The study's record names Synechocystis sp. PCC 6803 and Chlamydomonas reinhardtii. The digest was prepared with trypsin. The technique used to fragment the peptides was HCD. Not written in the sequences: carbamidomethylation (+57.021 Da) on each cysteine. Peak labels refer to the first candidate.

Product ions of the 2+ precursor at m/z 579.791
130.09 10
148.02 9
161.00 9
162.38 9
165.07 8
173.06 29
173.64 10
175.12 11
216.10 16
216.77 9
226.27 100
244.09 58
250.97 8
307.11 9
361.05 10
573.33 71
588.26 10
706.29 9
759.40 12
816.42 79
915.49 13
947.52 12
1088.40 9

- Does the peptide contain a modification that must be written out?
  No, none.

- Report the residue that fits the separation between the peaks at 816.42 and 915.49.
  The step is 99.07; valine (V) has residue mass 99.07 and matches it.

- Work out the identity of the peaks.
  173.06	b2
175.12	y1
216.10	a3
244.09	b3
573.33	y5
759.40	y7
816.42	y8
915.49	y9

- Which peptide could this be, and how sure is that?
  {"DGAVGADPTVTR": "99%"}